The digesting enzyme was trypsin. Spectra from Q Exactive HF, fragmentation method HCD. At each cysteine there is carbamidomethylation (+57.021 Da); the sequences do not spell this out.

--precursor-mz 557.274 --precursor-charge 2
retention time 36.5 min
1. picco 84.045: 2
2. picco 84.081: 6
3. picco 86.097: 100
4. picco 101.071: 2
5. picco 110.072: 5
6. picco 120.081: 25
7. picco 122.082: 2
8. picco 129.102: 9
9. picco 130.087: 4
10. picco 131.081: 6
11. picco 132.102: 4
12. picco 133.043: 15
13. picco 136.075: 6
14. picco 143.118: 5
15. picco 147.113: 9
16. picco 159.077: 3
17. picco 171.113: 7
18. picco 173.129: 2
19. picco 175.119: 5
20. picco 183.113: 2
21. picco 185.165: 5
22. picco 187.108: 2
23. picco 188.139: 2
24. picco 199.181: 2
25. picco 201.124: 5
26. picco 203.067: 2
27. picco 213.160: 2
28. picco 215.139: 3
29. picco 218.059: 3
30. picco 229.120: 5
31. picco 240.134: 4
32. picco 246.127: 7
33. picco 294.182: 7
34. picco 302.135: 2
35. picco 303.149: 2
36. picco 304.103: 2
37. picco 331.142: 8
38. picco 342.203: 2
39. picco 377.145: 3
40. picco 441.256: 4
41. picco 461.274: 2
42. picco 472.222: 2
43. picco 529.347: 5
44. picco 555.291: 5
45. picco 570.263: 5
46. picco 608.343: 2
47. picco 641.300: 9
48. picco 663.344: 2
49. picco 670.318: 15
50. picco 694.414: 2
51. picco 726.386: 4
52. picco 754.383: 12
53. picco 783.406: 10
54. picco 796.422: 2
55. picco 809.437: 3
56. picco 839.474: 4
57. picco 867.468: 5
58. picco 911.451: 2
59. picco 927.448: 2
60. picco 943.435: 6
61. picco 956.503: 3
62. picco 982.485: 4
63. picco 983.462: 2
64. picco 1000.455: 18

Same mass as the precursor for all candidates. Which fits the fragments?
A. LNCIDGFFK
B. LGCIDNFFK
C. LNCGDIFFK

(B)

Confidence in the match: 0.99
Matched peaks:
imm K-NH3: 84.08
imm L/I: 86.10
imm F: 120.08
y1-H2O: 129.10
y1-NH3: 130.09
imm C(cam): 133.04
a2: 143.12
y1: 147.11
b2: 171.11
int. ID-CO: 201.12
int. GC: 218.06
int. ID: 229.12
y2: 294.18
a3: 303.15
b3: 331.14
int. DNF: 377.15
y3: 441.26
y7²⁺: 472.22
y4: 555.29
y5: 670.32
y6: 783.41
y7: 943.44
y8: 1000.46